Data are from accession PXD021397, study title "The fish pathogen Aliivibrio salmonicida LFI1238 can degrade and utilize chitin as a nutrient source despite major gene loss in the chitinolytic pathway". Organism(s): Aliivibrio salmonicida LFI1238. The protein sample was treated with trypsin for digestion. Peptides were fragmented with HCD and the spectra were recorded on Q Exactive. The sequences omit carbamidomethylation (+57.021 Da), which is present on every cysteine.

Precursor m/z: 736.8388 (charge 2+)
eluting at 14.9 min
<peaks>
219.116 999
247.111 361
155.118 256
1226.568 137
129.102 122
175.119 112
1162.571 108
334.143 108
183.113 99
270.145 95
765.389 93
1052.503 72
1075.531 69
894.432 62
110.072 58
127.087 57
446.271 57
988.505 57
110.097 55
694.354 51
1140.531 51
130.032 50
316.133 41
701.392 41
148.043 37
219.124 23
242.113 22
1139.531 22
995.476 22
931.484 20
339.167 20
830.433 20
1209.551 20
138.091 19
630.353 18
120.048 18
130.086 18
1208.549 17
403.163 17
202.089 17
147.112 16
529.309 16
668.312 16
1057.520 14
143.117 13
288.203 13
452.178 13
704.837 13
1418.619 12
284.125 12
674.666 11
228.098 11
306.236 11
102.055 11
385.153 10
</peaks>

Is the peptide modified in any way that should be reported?
Yes, as follows: oxidation on M1 and oxidation on M10.

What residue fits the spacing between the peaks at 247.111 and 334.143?
The spacing comes out at 87.032. That corresponds to serine (S), residue mass 87.032.

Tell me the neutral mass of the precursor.
1471.663 Da [(m/z − 1.00728) × 2].

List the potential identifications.
- M[Oxidation]VSSGTEATM[Oxidation]SAIR 99%

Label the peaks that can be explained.
y1 at 175.119; y2 at 288.203; y4 at 446.271; y6 at 694.354; y7 at 765.389; y8 at 894.432; y9 at 995.476; y10 at 1052.503; y11 at 1139.531; y12 at 1226.568; b2 at 247.111; b3 at 334.143; y5-CH4SO at 529.309; y6-CH4SO at 630.353; y7-CH4SO at 701.392; y8-CH4SO at 830.433; y9-CH4SO at 931.484; y10-CH4SO at 988.505; y11-CH4SO at 1075.531; y12-CH4SO at 1162.571; y12-H2O at 1208.549; y12-NH3 at 1209.551; b2-CH4SO at 183.113; b3-CH4SO at 270.145; b3-H2O at 316.133; b4-H2O at 403.163; a1 at 120.048; a2 at 219.116; parent-CH4SO 2+ at 704.837; immonium E at 102.055

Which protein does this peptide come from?
Glutamate-1-semialdehyde 2,1-aminomutase (hemL, B6EL04), residues 111 to 124.

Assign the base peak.
The peak at m/z 219.116 is assigned to a2, which represents the first 2 residues (MV), charge 1+, minus CO.

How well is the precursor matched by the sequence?
Compared with the calculated m/z (736.8396), the error amounts to -1.1 ppm.